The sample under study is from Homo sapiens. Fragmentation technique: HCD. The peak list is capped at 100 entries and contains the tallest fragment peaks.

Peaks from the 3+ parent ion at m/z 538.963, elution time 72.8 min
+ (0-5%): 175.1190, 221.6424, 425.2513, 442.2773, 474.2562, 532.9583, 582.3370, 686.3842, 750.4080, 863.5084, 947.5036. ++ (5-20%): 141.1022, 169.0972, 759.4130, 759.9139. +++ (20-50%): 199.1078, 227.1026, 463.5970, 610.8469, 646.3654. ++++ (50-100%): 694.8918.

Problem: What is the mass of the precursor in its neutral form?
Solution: Mass (neutral) 1613.867 Da, computed as (m/z − 1.00728) × 3.

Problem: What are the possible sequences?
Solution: PEPAGGSRPGPAVPGLR (confidence 99%)

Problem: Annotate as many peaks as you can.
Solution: 141.1022 = internal PA-CO, 169.0972 = internal PA, 175.1190 = y1, 199.1078 = a2, 221.6424 = y4++, 227.1026 = b2, 425.2513 = y4-NH3, 442.2773 = y4, 463.5970 = y15+++, 532.9583 = precursor-H2O+++, 582.3370 = y12++, 610.8469 = y13++, 646.3654 = y14++, 686.3842 = y15-NH3++, 694.8918 = y15++, 750.4080 = y16-H2O++, 759.4130 = y16++, 759.9139 = y16++ M+1, 863.5084 = y9